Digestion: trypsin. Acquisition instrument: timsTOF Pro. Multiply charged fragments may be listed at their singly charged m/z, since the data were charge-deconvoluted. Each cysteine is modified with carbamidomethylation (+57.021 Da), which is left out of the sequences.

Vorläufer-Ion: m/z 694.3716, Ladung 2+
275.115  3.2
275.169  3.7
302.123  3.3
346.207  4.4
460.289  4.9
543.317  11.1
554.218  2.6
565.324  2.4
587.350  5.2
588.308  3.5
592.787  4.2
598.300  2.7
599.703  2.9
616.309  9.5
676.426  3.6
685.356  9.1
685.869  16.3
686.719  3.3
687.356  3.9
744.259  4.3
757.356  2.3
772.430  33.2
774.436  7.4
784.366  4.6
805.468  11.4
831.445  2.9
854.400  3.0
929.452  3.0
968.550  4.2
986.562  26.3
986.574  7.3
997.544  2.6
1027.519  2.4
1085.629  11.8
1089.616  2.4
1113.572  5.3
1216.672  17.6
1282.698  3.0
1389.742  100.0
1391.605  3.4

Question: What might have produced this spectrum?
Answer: GNMVK[+86.0368]NAQLAGAK
Certainty: 0.90

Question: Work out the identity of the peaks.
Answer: 275.115 is a3, 275.169 is y3, 346.207 is y4, 543.317 is y10++, 587.350 is y6, 598.300 is b5-H2O, 616.309 is b5, 772.430 is y8, 784.366 is b7-NH3, 929.452 is b8, 986.562 is y9, 1085.629 is y10, 1113.572 is b10, 1216.672 is y11